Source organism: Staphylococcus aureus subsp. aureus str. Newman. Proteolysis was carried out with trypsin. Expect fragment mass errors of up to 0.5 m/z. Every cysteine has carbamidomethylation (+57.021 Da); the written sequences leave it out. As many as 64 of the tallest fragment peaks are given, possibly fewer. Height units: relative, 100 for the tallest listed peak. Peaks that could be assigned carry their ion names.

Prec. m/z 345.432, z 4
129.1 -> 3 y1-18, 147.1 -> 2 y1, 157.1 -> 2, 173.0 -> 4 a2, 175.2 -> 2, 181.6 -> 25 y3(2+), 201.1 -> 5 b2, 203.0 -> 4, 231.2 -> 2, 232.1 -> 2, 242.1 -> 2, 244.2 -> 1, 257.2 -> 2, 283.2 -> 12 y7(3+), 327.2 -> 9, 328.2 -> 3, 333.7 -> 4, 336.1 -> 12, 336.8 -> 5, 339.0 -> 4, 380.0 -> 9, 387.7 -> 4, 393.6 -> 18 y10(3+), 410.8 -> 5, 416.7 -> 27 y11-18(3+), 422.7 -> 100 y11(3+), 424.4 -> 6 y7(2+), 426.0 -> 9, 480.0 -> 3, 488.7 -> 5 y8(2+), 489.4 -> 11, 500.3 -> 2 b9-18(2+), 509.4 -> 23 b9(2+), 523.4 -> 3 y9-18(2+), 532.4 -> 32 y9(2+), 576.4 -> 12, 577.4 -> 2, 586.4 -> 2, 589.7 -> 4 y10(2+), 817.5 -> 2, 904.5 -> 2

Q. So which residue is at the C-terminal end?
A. It is lysine (K).

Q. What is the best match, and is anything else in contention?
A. ISDSEIKEDSKK
Estimated probability: 99%
Close rivals: none

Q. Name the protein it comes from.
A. Foldase protein PrsA (prsA, A6QI23), residues 132 to 143.

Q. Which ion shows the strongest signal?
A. The peak at m/z 422.7 is the ion y11(3+), which here means the last 11 residues (SDSEIKEDSKK), charge 3+.